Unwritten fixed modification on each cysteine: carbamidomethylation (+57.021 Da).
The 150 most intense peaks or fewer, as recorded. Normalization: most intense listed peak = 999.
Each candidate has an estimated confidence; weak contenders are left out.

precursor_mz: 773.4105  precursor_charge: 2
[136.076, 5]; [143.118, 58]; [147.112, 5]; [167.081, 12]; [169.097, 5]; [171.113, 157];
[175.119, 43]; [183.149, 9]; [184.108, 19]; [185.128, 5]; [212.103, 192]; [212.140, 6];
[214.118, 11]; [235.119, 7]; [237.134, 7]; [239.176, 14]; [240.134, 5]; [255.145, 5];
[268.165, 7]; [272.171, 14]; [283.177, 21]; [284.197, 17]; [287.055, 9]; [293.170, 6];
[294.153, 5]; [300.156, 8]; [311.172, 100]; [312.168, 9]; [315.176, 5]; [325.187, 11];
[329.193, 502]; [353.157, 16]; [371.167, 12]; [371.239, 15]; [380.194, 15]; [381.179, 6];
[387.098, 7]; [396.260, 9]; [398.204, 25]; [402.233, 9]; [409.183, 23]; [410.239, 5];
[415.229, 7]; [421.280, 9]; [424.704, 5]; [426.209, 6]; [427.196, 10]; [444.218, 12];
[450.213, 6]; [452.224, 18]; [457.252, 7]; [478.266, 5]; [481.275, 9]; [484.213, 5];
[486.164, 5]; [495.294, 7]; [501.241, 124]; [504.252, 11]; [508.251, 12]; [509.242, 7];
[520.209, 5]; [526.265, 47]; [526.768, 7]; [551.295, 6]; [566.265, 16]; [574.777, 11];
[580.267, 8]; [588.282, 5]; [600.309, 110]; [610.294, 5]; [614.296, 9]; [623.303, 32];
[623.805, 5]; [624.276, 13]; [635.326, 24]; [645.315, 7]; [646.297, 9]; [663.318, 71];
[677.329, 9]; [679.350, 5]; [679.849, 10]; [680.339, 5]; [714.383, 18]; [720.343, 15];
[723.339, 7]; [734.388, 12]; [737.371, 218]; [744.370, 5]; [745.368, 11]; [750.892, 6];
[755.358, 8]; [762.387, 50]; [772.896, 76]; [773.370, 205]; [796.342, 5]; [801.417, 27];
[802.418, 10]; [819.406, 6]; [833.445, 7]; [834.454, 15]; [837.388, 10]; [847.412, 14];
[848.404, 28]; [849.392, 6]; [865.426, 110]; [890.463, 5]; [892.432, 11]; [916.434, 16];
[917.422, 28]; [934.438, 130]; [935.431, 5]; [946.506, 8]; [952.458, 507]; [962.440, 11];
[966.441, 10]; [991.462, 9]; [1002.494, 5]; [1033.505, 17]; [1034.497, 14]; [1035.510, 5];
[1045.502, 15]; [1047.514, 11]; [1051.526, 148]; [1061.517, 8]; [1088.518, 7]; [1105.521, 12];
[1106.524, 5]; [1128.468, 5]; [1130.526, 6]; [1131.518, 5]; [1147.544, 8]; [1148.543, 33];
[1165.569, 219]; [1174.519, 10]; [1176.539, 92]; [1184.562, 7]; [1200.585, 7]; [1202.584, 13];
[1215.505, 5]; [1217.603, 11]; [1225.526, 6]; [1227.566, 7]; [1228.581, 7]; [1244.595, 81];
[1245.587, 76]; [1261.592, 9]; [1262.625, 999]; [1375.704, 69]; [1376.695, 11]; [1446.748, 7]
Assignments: 175.119 is y1, 272.171 is y2, 329.193 is y3, 444.218 is y4, 501.241 is y5, 600.309 is y6, 737.371 is y7, 865.426 is y8, 952.458 is y9, 1051.526 is y10, 526.265 is y10 2+, 1165.569 is y11, 1262.625 is y12, 1375.704 is y13, 1446.748 is y14, 171.113 is b2, 284.197 is b3, 495.294 is b5, 946.506 is b9, 255.145 is y2-NH3, 312.168 is y3-NH3, 426.209 is y4-H2O, 427.196 is y4-NH3, 484.213 is y5-NH3, 720.343 is y7-NH3, 847.412 is y8-H2O, 848.404 is y8-NH3, 424.704 is y8-NH3 2+, 1148.543 is y11-NH3, 574.777 is y11-NH3 2+, 623.303 is y12-NH3 2+, 679.350 is y13-H2O 2+, 679.849 is y13-NH3 2+, 478.266 is b5-NH3, 143.118 is a2, 184.108 is internal-PN-CO, 185.128 is internal-AL, 212.103 is internal-PN, 214.118 is internal-NV, 237.134 is internal-HV, 294.153 is internal-HVG, 311.172 is internal-PNV, 325.187 is internal-LPN, 353.157 is internal-SQH, 398.204 is internal-PNVS, 409.183 is internal-HVGD, 452.224 is internal-VSQH, 663.318 is internal-PNVSQH, 526.768 is y10 2+ isotope, 623.805 is y12-NH3 2+ isotope
Peptide: VALPNVSQHVGDGPR
Probability: 99%
Mods: none; Molecular formula: C66H108N22O21; Precursor error: +0.3 ppm; Explained intensity: 72%; Cleavages seen: 14 of 14; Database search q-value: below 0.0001; Stretches of unproven order: none

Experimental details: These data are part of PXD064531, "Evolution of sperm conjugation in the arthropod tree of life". Sample details: organism: Cuerna striata; material: spermatostyles (pooled from several males); extract: SDS-PAGE gel slice, in-gel tryptic digest; fraction: gel slice 2. Digestion of the proteins employed trypsin. The data come from Orbitrap Fusion Lumos.